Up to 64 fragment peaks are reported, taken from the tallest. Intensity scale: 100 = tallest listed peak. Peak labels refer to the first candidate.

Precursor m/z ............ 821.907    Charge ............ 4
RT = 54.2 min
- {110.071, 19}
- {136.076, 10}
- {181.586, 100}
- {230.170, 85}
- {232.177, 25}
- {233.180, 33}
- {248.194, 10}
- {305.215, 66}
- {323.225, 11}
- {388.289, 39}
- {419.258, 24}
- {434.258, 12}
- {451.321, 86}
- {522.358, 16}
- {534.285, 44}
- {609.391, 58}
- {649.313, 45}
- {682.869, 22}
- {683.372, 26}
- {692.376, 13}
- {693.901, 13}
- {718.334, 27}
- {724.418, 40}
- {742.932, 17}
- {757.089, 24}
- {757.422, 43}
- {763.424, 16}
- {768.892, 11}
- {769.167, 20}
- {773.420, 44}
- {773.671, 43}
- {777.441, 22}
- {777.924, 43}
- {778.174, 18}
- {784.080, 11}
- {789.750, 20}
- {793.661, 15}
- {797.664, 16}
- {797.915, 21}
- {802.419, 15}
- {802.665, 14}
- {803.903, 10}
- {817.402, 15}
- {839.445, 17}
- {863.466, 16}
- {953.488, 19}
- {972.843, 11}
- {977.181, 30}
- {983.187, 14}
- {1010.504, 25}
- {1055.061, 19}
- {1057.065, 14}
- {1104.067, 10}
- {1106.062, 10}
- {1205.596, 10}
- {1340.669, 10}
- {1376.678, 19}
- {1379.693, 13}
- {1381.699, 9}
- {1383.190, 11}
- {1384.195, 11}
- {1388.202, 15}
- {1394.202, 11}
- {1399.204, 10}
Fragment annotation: 451.321 y1 +K(tmtpro) | 522.358 y2 +A | 609.391 y3 +S | 724.418 y4 +D | 839.445 y5 +D | 953.488 y6 +N | 742.932 y8^2+ +VK(tmtpro) | 419.258 b1 +(tmtpro)-N | 534.285 b2 +D | 649.313 b3 +D | 777.441 y9-H3PO4^2+ | 863.466 y11-H3PO4^2+ | 718.334 b4-H3PO4 | 305.215 tag ion
First choice: (tmtpro)-NDDS(ph)VK(tmtpro)NGDS(ph)VK(tmtpro)NDDSAK(tmtpro) [99%]
PTMs: a TMTpro tag on the N-terminus, phosphorylation on S4, a TMTpro tag on K6, phosphorylation on S10, a TMTpro tag on K12 and a TMTpro tag on K18 | Chemical formula: C106[13C]28H224N28[15N]8O53P2 | Calculated mass: 3283.6117 Da | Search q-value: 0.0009 | Neutral mass: 3283.599 Da

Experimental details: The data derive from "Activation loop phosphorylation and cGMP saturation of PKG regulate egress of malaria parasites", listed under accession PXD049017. In terms of species, the sample is from Plasmodium falciparum 3D7. Experimental condition: strain: 3D7; material: schizonts; treatment: compound 2 for 2 h then washout for 15 min; extract: phosphopeptides (SMOAC TiO2 and Fe-NTA), high pH reversed-phase fraction; tmt mix: PKG-GFP control, pkg T695A and pkg T695E lines (rapamycin treated), 3 biological x 2 technical replicates; fraction: 4. Peptides were produced with trypsin as the protease. Mass spectrometer: Orbitrap Eclipse. Fragmentation method: HCD.